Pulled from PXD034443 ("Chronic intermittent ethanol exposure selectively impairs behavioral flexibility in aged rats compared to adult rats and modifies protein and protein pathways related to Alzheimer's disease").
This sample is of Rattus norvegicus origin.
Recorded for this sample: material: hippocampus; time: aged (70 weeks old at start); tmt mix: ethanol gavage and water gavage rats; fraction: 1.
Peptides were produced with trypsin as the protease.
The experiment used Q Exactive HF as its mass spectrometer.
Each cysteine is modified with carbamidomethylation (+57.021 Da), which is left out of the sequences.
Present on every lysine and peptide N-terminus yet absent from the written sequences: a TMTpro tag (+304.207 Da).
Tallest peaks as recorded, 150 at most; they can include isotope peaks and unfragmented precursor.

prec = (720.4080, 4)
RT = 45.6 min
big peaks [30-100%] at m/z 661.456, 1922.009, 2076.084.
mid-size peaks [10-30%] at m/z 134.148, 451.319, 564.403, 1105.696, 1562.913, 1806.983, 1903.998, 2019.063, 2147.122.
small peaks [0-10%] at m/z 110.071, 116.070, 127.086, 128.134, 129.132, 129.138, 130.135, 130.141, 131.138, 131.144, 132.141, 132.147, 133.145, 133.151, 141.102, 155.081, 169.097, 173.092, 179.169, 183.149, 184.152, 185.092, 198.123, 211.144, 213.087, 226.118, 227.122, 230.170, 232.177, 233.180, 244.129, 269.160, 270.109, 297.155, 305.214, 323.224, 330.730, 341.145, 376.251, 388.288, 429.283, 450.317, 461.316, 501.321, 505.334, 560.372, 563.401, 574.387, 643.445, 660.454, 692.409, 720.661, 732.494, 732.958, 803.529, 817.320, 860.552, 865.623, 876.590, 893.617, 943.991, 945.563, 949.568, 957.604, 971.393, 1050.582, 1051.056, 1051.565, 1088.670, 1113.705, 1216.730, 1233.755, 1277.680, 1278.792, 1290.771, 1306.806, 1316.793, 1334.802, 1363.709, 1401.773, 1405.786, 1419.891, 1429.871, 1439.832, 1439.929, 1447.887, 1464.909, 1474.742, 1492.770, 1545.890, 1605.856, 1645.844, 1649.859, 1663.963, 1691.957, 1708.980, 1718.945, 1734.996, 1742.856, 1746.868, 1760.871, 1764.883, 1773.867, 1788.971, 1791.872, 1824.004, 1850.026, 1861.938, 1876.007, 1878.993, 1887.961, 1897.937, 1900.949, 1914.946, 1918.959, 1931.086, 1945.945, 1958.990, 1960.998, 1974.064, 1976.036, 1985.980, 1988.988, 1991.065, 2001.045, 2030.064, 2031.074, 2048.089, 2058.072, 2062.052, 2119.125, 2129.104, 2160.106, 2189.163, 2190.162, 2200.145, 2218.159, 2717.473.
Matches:
* RKPDQTLDEDDPGAAPLK [99%]
Formula: C107[13C]21H211N27[15N]6O40; Calculated mass: 2877.6018 Da; Share of listed intensity explained: 88%; Species: Rattus norvegicus
Identified fragments: 451.319 (y1 +K), 564.403 (y2 +L), 661.456 (y3 +P), 732.494 (y4 +A), 803.529 (y5 +A), 860.552 (y6 +G), 957.604 (y7 +P), 1985.980 (y16), 461.316 (b1 +R), 893.617 (b2 +K), 1105.696 (b4 +PD), 1233.755 (b5 +Q), 1334.802 (b6 +T), 1447.887 (b7 +L), 1562.913 (b8 +D), 1691.957 (b9 +E), 1806.983 (b10 +D), 1922.009 (b11 +D), 2019.063 (b12 +P), 2076.084 (b13 +G), 2147.122 (b14 +A), 2218.159 (b15 +A), 643.445 (y3-H2O), 876.590 (b2-NH3), 1088.670 (b4-NH3), 1216.730 (b5-NH3), 1316.793 (b6-H2O), 1429.871 (b7-H2O), 1545.890 (b8-NH3), 1788.971 (b10-H2O), 1903.998 (b11-H2O), 2001.045 (b12-H2O), 2058.072 (b13-H2O), 2129.104 (b14-H2O), 2200.145 (b15-H2O), 865.623 (a2), 1306.806 (a6), 1419.891 (a7), 1663.963 (a9), 1991.065 (a12), 2048.089 (a13), 2119.125 (a14), 2190.162 (a15), 127.086 (PG-CO internal), 141.102 (AP-CO internal), 155.081 (PG internal), 169.097 (AP internal), 183.149 (PL-CO internal), 185.092 (PD-CO internal), 211.144 (PL internal), 213.087 (PD internal), 226.118 (PGA internal), 270.109 (DPG internal), 297.155 (PGAA internal), 341.145 (PDQ internal), 305.214 (whole tag), 128.134 (reporter ion), 129.132 (reporter ion), 129.138 (reporter ion), 130.135 (reporter ion), 130.141 (reporter ion), 131.138 (reporter ion), 131.144 (reporter ion), 132.141 (reporter ion), 132.147 (reporter ion), 133.145 (reporter ion), 133.151 (reporter ion), 134.148 (reporter ion), 184.152 (PL-CO internal isotope), 227.122 (PGA internal isotope)